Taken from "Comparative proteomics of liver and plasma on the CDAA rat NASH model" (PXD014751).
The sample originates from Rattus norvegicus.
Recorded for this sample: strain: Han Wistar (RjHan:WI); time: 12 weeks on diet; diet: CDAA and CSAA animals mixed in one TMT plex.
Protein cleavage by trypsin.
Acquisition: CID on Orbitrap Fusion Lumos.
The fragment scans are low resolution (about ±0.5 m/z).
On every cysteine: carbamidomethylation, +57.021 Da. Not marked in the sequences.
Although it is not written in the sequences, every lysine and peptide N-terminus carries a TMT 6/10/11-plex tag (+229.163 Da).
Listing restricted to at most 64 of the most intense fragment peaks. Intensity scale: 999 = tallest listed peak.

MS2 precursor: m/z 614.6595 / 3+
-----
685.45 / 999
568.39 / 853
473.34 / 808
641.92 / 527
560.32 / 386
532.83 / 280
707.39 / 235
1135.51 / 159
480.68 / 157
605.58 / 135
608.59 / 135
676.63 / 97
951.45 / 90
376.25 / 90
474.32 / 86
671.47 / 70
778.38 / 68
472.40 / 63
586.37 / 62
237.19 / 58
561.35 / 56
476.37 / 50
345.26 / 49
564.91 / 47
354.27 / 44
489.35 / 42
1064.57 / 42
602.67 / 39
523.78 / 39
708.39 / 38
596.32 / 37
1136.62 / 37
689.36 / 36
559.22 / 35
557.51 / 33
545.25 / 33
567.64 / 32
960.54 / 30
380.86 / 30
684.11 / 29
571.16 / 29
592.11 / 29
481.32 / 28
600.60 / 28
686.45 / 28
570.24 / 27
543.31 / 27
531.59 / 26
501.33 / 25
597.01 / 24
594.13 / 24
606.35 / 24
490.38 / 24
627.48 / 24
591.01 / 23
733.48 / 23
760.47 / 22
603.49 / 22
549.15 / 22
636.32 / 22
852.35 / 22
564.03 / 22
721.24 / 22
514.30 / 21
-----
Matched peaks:
376.25: y1
473.34: y2
474.32: y2 M+1
532.83: b7^2+
543.31: y3-NH3
560.32: y3
568.39: b8^2+
608.59: parent-H2O^3+
641.92: b9^2+
676.63: y10^2+ or b10-H2O^2+
685.45: b10^2+
689.36: y4-H2O
707.39: y4
708.39: y4 M+1
760.47: y5-H2O
778.38: y5
951.45: b6
1064.57: b7
1135.51: b8
1136.62: b8 M+1
Match: NFETN[+0.9840]DLAFSPK
ID confidence: 80%
Other possibilities: N[+0.9840]FETNDLAFSPK, 15%
Localization is not certain.
Source protein: 2-Hydroxyacid oxidase 1 (Hao1, B0BNF9) | Residues: 185-196 | Protein's organism: Rattus norvegicus | Measured neutral mass: 1840.957 Da